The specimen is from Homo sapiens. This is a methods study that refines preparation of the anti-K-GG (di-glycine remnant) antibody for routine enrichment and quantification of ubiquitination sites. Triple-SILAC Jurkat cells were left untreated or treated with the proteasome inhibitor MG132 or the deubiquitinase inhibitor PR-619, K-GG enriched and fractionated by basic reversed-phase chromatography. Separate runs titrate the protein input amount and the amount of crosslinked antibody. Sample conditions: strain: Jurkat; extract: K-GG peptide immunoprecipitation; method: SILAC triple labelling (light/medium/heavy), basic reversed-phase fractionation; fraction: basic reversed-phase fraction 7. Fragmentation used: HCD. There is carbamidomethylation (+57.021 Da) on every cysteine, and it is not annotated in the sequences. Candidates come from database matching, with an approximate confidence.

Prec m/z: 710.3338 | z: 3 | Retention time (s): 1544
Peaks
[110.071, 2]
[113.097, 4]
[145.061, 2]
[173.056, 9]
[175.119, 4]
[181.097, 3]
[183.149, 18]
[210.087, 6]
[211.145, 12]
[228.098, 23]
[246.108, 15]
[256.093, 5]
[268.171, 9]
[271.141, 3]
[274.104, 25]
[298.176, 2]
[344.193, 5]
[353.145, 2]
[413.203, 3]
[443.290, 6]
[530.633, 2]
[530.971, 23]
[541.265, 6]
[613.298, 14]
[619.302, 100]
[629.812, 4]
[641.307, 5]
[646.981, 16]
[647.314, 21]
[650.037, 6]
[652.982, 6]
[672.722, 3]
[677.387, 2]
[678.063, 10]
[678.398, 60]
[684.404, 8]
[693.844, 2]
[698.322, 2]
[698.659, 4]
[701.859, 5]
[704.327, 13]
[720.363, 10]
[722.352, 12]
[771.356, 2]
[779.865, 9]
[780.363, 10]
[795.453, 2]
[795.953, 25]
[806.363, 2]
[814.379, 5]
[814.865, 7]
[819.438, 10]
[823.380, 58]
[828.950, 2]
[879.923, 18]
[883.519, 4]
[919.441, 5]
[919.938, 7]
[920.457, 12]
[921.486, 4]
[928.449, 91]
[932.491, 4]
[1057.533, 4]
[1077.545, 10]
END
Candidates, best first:
1. DGTPLSDGQSNHTVSSKERN	0.99
Modified residues: none; Monoisotopic mass: 2127.9781 Da; Mass error: +0.7 ppm; From protein: Inactive tyrosine-protein kinase 7 (PTK7, Q13308); Protein's organism: Homo sapiens
Peak annotations:
110.071,imm(H)
145.061,a2
173.056,b2
183.149,int(PL-CO)
211.145,int(PL)
246.108,a3
256.093,b3-H2O
274.104,b3
298.176,int(PLS)
353.145,b4-H2O
413.203,int(PLSD)
619.302,y17³⁺
629.812,y11²⁺
652.982,y18³⁺
693.844,y12²⁺
704.327,precursor-H2O³⁺
720.363,y6
722.352,y13²⁺
771.356,y14-NH3²⁺
779.865,y14²⁺
780.363,y14²⁺+i
814.379,y15-H2O²⁺
814.865,y15-NH3²⁺
819.438,y7
823.380,y15²⁺
879.923,y16²⁺
919.441,y17-H2O²⁺
919.938,y17-NH3²⁺
928.449,y17²⁺
1057.533,y9